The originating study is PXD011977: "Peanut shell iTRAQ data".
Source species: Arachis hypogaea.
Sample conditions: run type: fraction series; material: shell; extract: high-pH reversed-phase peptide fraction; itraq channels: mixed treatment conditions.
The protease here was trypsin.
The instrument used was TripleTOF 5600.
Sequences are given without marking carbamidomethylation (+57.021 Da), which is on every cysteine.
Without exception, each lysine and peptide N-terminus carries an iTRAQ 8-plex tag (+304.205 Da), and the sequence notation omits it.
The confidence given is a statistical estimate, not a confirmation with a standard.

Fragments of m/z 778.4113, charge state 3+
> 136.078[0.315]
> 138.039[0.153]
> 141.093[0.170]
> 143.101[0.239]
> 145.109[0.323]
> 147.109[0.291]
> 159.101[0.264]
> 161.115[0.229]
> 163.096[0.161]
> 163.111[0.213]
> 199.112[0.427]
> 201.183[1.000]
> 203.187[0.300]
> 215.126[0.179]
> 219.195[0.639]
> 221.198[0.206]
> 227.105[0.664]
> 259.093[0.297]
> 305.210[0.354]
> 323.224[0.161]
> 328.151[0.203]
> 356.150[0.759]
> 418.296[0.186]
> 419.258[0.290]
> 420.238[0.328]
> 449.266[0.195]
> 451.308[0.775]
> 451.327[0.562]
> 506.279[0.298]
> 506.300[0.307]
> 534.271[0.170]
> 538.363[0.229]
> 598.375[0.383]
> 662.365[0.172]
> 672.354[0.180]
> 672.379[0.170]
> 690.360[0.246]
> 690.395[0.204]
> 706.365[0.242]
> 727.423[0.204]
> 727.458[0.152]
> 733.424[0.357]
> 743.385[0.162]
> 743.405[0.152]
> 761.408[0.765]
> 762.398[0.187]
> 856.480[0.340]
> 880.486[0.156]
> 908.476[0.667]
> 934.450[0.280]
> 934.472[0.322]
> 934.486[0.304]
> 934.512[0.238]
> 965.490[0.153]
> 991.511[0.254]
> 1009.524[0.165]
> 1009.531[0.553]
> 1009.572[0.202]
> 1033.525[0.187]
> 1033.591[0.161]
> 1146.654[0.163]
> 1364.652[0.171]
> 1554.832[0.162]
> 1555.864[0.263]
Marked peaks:
451.327  y1
598.375  y2
727.423  y3
856.480  y4
449.266  b2
506.279  b3
690.360  b5
761.408  b6
908.476  b7
1009.524  b8
1364.652  b11
934.472  y14-NH3²⁺
672.354  b5-H2O
743.405  b6-H2O
991.511  b8-H2O
880.486  a7
328.151  int. TPE
305.210  whole tag
Suggested sequence: SGGPSAFTPEEIEEFK
P(correct): 99%
Not ruled out: none found
Formula: C91[13C]14H161N23[15N]2O34 | Error: +3.1 ppm | Order taken from the database: S1-G2, P4-S5, P9-E11